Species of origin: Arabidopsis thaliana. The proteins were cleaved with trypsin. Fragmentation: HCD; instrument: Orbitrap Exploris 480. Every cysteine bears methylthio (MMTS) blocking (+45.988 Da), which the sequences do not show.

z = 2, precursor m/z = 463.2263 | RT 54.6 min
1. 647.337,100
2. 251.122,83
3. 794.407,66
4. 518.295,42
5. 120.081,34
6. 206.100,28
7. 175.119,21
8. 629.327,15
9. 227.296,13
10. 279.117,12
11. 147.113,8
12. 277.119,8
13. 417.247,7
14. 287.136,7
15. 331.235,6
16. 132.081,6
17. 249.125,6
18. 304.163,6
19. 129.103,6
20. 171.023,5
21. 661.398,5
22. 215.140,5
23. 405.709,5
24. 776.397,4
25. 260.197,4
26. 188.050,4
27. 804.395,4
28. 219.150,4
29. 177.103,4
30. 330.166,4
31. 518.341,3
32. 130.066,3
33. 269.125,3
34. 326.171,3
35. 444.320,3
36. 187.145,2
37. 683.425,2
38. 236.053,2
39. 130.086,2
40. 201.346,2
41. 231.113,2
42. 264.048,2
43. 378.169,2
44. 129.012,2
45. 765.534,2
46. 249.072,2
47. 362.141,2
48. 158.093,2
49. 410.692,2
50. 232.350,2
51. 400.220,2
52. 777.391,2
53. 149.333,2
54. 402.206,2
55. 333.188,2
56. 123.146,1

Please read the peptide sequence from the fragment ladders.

The precursor, m/z 463.2263 with charge state 2+, has neutral mass 924.438 Da.

The y series is read from the C-terminus and starts from water plus a proton (19.018):
y1 175.119: +156.101 = R
y2 304.163: +129.044 = E
y3 417.247: +113.084 = L/I
y4 518.295: +101.048 = T
y5 647.337: +129.042 = E
y6 794.407: +147.070 = F
Delta mass, final y ion to intact peptide (MH+): 131.04 = M

Peptide: MFETIER | calculated mass: 924.438 Da. The ladders do not distinguish L from I.

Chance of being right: 99%
Fragment annotation: 120.081 [Imm-F], 158.093 [y1-NH3+], 175.119 [y1+], 187.145 [int TI-CO], 215.140 [int TI], 249.125 [int FE-CO], 251.122 [a2+], 277.119 [int FE], 279.117 [b2+], 287.136 [y2-NH3+], 304.163 [y2+], 378.169 [int FET], 400.220 [y3-NH3+], 417.247 [y3+], 518.295 [y4+], 629.327 [y5-H2O+], 647.337 [y5+], 776.397 [y6-H2O+], 794.407 [y6+]